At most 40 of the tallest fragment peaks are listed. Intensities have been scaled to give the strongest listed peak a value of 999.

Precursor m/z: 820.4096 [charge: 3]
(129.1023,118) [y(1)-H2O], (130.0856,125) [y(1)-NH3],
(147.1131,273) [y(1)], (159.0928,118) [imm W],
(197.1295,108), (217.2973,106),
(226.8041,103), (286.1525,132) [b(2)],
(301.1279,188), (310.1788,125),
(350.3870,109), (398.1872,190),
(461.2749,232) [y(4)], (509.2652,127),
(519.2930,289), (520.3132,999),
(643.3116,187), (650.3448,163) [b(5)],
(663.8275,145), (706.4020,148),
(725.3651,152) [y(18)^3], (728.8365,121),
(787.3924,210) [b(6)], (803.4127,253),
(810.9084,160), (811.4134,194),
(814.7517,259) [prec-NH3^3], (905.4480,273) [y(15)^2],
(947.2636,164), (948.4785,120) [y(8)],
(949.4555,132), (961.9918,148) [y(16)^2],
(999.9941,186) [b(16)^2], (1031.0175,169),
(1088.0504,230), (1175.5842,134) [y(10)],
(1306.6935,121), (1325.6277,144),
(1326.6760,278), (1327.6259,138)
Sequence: VWNHLHRPEDVQWSVDNSLK
Conf.: 90%
Next best: nothing close
Modifications: none
Chemical formula: C110H163N33O32
Theoretical neutral mass: 2458.2142 Da
Precursor mass error: -2.9 ppm
Explained intensity: 35%
Bond coverage: 8 of 19
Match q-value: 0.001
Taxon: Aspergillus oryzae
Observed mass: 2458.207 Da
Order not shown by the fragments: V1-W2, N3-H4, R7-D10, V11-Q12, W13-D16, N17-L19

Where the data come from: The study's record names Lathyrus oleraceus and Aspergillus oryzae RIB40. Proteolysis: trypsin. Run on Orbitrap Exploris 480.